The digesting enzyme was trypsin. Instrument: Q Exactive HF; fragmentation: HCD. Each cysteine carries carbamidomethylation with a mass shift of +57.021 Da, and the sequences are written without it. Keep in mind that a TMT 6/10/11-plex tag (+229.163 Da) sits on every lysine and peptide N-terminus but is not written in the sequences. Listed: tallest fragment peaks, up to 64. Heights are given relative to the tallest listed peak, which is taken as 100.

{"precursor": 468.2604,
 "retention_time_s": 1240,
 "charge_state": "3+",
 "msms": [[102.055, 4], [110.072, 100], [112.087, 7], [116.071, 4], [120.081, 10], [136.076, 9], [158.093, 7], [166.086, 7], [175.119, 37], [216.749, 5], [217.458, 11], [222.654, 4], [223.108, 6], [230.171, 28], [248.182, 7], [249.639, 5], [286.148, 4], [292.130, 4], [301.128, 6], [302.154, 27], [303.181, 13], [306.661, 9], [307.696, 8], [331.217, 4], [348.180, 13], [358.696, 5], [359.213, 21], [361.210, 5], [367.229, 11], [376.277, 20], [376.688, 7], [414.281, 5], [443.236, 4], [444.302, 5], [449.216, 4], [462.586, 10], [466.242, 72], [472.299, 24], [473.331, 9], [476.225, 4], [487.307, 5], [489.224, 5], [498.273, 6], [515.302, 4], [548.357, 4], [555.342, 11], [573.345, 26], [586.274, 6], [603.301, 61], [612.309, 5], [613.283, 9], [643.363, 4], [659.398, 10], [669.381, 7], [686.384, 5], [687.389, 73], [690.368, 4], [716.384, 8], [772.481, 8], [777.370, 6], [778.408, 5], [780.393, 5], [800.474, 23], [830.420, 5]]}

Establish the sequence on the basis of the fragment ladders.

The neutral mass calculated from the precursor m/z 468.2604 and charge 3+ is 1401.759 Da.

y-ion series, C-terminus onward, starting at 19.018 (water plus a proton):
y1 175.119: +156.101 = R
y2 303.181: +128.062 = Q
y3 466.242: +163.061 = Y
y4 603.301: +137.059 = H
y5 716.384: +113.083 = L/I
Delta (MH+ - last y): 686.38 = a gap (residues unknown)

Here is the b series, read from the N-terminus and starting from a proton (1.007):
b1 359.213: +358.206 = E with the terminal +229.16
b2 472.299: +113.086 = L/I
b3 573.345: +101.046 = T
b4 687.389: +114.044 = N
b5 800.474: +113.085 = L/I

The match is EITNIHYQR (calculated mass 1401.757 Da). The ladders do not distinguish L from I.

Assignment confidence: firm
Labelled peaks:
102.06: Imm-E
110.07: Imm-H
112.09: Imm-R-17
136.08: Imm-Y
158.09: y1-17
175.12: y1
230.17: tag ion
286.15: y2-17
292.13: internal YQ
301.13: internal HY
302.15: y4(2+)
303.18: y2
331.22: a1
358.70: y5(2+)
359.21: b1
444.30: a2
449.22: y3-17
462.59: p-17(3+)
466.24: y3
472.30: b2
573.35: b3
586.27: y4-17
603.30: y4
659.40: a4
669.38: b4-18
687.39: b4
716.38: y5
772.48: a5
800.47: b5